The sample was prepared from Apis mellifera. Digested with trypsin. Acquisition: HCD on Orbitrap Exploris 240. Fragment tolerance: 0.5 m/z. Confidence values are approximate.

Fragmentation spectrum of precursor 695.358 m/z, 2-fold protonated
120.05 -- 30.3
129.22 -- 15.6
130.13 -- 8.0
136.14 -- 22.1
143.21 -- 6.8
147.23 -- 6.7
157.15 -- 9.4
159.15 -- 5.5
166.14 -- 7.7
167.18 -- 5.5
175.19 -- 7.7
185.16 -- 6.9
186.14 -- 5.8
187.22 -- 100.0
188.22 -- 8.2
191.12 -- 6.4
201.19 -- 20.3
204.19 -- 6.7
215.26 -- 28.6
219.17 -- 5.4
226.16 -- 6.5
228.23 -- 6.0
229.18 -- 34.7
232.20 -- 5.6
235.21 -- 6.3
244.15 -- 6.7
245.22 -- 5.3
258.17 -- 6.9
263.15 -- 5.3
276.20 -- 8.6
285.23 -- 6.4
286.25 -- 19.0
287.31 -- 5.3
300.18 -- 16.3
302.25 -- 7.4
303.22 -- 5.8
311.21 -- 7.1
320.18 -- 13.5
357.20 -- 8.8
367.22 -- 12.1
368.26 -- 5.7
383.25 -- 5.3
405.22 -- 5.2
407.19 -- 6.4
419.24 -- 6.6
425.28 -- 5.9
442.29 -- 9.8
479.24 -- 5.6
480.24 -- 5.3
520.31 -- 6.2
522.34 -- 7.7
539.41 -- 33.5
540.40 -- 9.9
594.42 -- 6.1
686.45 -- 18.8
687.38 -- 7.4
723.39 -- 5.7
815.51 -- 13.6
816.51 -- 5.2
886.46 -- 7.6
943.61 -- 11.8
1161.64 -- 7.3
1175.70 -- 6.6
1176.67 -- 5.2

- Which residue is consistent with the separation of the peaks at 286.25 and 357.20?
  A residue mass of 71.04, that of alanine (A), matches the observed gap of 70.95.

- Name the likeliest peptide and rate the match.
  1. TIAAFYENLYGK: 99%

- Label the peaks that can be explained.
  y_1 +K 147.23, y_2 +G 204.19, y_3 +Y 367.22, y_5 +NL 594.42, y_6 +E 723.39, y_7 +Y 886.46, y_10 +AAF 1175.70, b_2 +TI 215.26, b_3 +A 286.25, b_4 +A 357.20, y_1-H2O 129.22, a_2 187.22, a_3 258.17, parent-H2O(2+) 686.45, imm. F 120.05, imm. Y 136.14, y_10+i 1176.67

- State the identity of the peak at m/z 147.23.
  The ion y_1 accounts for m/z 147.23: the last residue (K), charge 1+.

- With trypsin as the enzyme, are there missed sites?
  No site was missed.

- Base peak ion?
  Identity of m/z 187.22: a_2 - the first 2 residues (TI), charge 1+, minus CO.

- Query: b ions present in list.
  b2, b3 and b4.